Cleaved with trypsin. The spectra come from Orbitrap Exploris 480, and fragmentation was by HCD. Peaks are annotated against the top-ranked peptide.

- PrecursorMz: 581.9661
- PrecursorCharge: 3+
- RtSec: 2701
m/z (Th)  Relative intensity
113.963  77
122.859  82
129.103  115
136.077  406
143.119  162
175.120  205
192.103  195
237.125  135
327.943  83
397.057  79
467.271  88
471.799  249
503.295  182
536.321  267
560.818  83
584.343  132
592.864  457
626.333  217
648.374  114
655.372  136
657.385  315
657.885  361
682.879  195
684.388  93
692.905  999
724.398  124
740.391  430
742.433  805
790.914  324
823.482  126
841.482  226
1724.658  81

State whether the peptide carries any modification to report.
No, none to report.

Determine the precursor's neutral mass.
1742.876 Da, which is the difference m/z − 1.00728 multiplied by 3.

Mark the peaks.
- 175.120: y1
- 503.295: y8 2+
- 560.818: y9 2+
- 626.333: y10 2+
- 682.879: y11 2+
- 740.391: y12 2+
- 790.914: y13 2+
- 237.125: a2
- 136.077: imm(Y)

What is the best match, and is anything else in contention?
YTDLMDLTERLFAR (prob. 0.99)

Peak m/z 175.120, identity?
The m/z 175.120 peak is y1, meaning the last residue (R), charge 1+.

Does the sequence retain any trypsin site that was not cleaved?
1, C-terminal to R10.